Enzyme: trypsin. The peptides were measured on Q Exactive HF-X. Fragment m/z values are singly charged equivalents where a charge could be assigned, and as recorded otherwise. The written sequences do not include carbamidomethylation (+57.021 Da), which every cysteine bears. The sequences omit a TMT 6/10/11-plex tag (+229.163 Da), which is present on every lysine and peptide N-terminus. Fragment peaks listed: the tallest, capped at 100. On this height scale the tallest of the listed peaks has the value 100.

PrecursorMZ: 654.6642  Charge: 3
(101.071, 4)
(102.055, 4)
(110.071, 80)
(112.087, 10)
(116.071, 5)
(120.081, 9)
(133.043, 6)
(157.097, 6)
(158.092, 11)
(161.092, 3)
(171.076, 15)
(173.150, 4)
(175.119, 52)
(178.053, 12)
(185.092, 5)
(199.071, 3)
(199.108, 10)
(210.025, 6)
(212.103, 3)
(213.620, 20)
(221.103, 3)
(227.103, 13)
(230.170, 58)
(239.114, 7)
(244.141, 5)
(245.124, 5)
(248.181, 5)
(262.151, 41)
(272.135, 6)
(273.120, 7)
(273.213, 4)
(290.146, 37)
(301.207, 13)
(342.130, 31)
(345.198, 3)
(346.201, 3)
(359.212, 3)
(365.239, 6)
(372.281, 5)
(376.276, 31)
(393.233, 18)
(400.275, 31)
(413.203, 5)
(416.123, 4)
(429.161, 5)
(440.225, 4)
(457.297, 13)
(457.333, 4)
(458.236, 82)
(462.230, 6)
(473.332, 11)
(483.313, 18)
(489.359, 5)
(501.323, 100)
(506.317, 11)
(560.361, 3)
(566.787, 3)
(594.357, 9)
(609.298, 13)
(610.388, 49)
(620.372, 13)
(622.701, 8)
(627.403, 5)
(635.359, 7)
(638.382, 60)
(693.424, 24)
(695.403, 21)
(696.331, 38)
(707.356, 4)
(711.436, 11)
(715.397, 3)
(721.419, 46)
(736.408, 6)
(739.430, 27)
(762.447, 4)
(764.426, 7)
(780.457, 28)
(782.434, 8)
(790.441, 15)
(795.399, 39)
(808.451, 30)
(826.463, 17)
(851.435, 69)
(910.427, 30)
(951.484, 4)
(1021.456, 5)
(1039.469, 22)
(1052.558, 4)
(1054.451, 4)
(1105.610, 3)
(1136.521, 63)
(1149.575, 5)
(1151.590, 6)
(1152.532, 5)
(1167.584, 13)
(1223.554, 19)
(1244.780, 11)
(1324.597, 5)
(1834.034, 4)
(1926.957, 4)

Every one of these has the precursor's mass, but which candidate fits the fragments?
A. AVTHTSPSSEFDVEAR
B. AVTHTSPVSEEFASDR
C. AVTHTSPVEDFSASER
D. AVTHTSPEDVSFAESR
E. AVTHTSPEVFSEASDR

Choose D, AVTHTSPEDVSFAESR.

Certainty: 99%
Assigned peaks: b3 501.323 | Imm-H 110.071 | y10 1136.521 | b4 638.382 | whole tag 230.170 | y1 175.119 | a4 610.388 | b5-H2O 721.419 | y2 262.151 | y7 795.399 | y6 696.331 | internal-PED 342.130 | b2 400.275 | b6-H2O 808.451 | y8 910.427 | b5 739.430 | y9 1039.469 | y11 1223.554 | b3-H2O 483.313 | b6 826.463 | b1 301.207 | b9 1167.584 | internal-PE 227.103 | y5 609.298 | b4-H2O 620.372 | a3 473.332 | y1-NH3 158.092 | a5 711.436 | internal-PE-CO 199.108 | Imm-R-NH3 112.087 | Imm-F 120.081 | internal-TH 239.114 | y4 462.230 | internal-SP-CO 157.097 | internal-SPED 429.161 | y2-NH3 245.124 | y12 1324.597 | internal-SP 185.092 | a2 372.281 | b9-H2O 1149.575 | y9-H2O 1021.456 | y2-H2O 244.141 | a1 273.213 | Imm-E 102.055 | b8 1052.558 | internal-TH-H2O 221.103